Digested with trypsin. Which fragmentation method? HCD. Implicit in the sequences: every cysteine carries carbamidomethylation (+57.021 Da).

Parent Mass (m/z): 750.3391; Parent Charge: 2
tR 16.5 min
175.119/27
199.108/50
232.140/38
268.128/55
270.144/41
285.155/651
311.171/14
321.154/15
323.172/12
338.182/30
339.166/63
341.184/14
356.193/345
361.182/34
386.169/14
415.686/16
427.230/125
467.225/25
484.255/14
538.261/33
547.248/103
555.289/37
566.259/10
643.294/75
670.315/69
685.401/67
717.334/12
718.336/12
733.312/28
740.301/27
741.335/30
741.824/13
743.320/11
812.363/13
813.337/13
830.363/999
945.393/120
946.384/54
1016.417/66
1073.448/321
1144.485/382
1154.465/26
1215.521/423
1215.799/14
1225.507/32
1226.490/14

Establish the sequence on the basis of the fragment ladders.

In neutral form, the 2+ precursor at m/z 750.3391 has a mass of 1498.664 Da.

y-ion ladder, read starting at the C-terminus, from H2O plus a proton (19.018):
y1 175.119: +156.101 = R
y2 232.140: +57.021 = G
y3 361.182: +129.042 = E
y? 547.248: +186.066 = a gap that fits W, or A + D, or E + G (order open)
y? 733.312: +186.064 = a gap that fits W, or A + D, or E + G (order open)
y? 830.363: +97.051 = P
y? 945.393: +115.030 = D
y? 1073.448: +128.055 = a gap that fits Q, or A + G (order open)
y? 1144.485: +71.037 = A
y? 1215.521: +71.036 = A
Subtract the last y ion from the whole peptide (MH+): 284.15 = a gap that fits Q + R (order open)

Start at 1.007 (a proton) and follow the b series from the N-terminus:
b2 285.155: +284.148 = a gap that fits Q + R (order open)
b3 356.193: +71.038 = A
b4 427.230: +71.037 = A
b5 484.255: +57.025 = G
b6 555.289: +71.034 = A
b7 670.315: +115.026 = D

Combined: <284.148>AAGADP<186.064><186.066>EGR. These steps give only the mass of each gap.

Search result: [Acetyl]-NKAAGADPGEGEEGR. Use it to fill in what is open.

284.148 = [Acetyl]-NK (calculated 284.148)
186.064 = GE (calculated 186.064)
186.066 = GE (calculated 186.064)
Calculated mass 1498.665 Da; observed 1498.664 Da.

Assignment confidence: confident
Peak identities:
175.119: y(1)+
232.140: y(2)+
268.128: b(2)-NH3+
285.155: b(2)+
338.182: b(3)-H2O+
339.166: b(3)-NH3+
356.193: b(3)+
361.182: y(3)+
415.686: y(8)++
427.230: b(4)+
467.225: b(5)-NH3+
484.255: b(5)+
538.261: b(6)-NH3+
547.248: y(5)+
555.289: b(6)+
670.315: b(7)+
733.312: y(7)+
741.335: precursor-H2O++
741.824: precursor-NH3++
813.337: y(8)-NH3+
830.363: y(8)+
945.393: y(9)+
1073.448: y(11)+
1144.485: y(12)+
1215.521: y(13)+